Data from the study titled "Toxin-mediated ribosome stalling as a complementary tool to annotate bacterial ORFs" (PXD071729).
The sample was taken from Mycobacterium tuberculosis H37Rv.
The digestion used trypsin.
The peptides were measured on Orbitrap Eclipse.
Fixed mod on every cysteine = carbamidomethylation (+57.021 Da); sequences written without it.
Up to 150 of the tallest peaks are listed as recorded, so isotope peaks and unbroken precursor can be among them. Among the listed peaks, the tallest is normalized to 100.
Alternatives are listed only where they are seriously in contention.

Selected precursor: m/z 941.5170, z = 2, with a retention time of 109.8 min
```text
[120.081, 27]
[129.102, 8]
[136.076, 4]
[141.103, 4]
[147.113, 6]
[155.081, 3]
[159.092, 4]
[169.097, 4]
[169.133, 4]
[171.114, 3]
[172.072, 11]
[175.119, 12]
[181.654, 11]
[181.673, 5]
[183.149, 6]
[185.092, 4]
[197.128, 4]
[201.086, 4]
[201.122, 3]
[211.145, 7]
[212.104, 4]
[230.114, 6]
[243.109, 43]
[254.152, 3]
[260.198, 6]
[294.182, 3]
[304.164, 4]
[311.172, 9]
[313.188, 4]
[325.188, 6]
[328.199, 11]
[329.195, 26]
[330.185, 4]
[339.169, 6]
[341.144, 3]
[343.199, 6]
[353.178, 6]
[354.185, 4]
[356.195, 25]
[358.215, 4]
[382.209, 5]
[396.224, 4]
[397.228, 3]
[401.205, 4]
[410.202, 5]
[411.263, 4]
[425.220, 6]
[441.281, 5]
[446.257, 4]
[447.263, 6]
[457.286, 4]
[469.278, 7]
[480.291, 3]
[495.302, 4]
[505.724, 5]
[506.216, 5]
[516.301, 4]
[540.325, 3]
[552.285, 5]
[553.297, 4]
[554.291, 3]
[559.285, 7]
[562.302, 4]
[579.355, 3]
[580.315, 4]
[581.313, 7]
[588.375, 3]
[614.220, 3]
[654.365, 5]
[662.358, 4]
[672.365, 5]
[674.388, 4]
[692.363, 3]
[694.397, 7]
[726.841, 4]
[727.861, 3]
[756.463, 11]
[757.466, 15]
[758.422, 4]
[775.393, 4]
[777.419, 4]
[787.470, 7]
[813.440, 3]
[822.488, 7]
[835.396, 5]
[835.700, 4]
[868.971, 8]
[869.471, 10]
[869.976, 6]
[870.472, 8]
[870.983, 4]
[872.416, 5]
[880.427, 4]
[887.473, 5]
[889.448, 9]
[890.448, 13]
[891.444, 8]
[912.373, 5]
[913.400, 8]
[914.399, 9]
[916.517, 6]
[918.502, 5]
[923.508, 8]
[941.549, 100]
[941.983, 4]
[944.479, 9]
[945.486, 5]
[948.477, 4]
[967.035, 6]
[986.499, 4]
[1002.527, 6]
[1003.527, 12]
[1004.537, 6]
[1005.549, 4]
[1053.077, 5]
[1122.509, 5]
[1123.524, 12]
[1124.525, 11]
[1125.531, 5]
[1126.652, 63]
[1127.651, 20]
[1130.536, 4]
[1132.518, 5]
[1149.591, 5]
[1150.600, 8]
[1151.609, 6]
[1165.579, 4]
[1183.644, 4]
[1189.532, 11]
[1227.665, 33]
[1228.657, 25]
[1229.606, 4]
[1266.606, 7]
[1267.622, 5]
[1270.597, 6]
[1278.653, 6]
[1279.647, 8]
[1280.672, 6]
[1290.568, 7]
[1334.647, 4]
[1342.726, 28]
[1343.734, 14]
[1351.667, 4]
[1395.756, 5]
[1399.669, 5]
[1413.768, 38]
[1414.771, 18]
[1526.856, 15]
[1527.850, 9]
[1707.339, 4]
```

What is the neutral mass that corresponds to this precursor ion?
Subtract 1.00728 from the m/z and multiply the result by 2: 1881.019 Da.

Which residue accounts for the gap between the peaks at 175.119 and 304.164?
gap=129.045; residue=glutamate (E); residue mass=129.043

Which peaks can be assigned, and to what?
172.072 is b2, 175.119 is y1, 243.109 is b3, 304.164 is y2, 328.199 is a4, 339.169 is b4-NH3, 356.195 is b4, 401.205 is int. IADT, 441.281 is a5, 469.278 is b5, 540.325 is b6, 674.388 is y6, 787.470 is y7, 916.517 is y8, 1126.652 is y10, 1127.651 is y10 iso1, 1278.653 is b13-NH3, 1279.647 is b13-NH3 iso1, 1342.726 is y12, 1343.734 is y12 iso1, 1395.756 is y13-H2O, 1413.768 is y13, 1414.771 is y13 iso1, 1526.856 is y14, 1527.850 is y14 iso1

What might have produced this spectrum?
* GNAIIADTPLELSALVER	almost certain, 99%